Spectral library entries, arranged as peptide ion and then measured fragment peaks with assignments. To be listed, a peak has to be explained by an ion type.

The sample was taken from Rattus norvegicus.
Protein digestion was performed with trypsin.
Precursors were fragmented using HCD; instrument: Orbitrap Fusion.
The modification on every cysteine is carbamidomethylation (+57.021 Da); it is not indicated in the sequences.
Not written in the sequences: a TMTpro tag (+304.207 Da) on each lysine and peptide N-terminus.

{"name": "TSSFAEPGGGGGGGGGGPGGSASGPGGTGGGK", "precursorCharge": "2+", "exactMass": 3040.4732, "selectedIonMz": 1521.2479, "Mz": [927.473,798.431,622.384,727.394,934.527,580.326,1078.579,991.549,406.262,899.478,451.320,305.214,508.342,493.294,699.399,780.453,565.362,723.431,1149.618,770.436,1081.548,1447.748,562.314,837.474,709.384,378.267,1058.005,1504.760,1024.524,1138.569,552.330,1195.588,465.299,1618.801], "intensity": [100.0,52.6,49.0,46.3,42.3,38.5,33.3,32.8,31.1,20.3,18.8,17.4,17.3,17.3,16.6,15.6,15.4,15.2,13.0,8.8,7.6,7.4,7.4,6.8,6.0,5.7,5.7,5.7,5.4,5.3,5.1,4.7,4.5,4.5], "assignment": ["b6","b5","y4","b4","y8","b3","y10","y9","b1","a6","y1","whole tag","y2","b2","a4","y6","y3","y5","y11","a5","b8","y15","b3-H2O","y7","b4-H2O","a1","y26^2","y16","b7","b9","a3","b10","a2","y18"]}
How sure: very strong, 99%

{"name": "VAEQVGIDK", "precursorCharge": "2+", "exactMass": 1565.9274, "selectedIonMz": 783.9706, "Mz": [404.283,451.320,732.421,736.452,305.214,604.362,376.288,566.346,475.319,831.489,888.510,1116.622,835.520,1163.658,1001.593,803.494,946.552,679.430,704.425,1092.620,576.368,329.145,963.579,973.599,775.463,945.568,774.964,258.108,428.213,718.440], "intensity": [100.0,90.3,71.1,66.6,59.5,54.9,48.7,47.0,45.1,41.6,33.6,26.9,26.8,19.6,15.7,12.3,12.0,11.6,10.4,10.4,8.9,7.5,6.3,5.6,5.1,4.2,3.6,3.2,3.1,2.7], "assignment": ["b1","y1","b4","y4","whole tag","b3","a1","y2","b2","b5","b6","b8","y5","y8","b7","a5","y6-NH3","y3","a4","y7","a3","AEQ internal","y6","a7","p-NH3^2","y6-H2O","p-H2O^2","EQ internal","AEQV internal","y4-H2O"]}
How sure: very strong, 99%

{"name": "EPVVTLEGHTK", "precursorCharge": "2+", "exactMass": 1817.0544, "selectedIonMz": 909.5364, "Mz": [434.257,451.320,552.368,305.215,406.262,630.378,746.448,1384.816,729.446,602.383,689.428,875.491,1089.624,1072.624,988.574,531.310,830.494,1188.691], "intensity": [100.0,49.6,36.3,31.2,30.7,23.2,20.1,18.3,15.8,15.2,13.8,12.2,11.8,9.7,7.9,7.6,6.9,6.8], "assignment": ["b1","y1","y2","whole tag","a1","b3","y4","y10","b4","a3","y3","y5","y7","b7","y6","b2","b5","y8"]}
How sure: very strong, 99%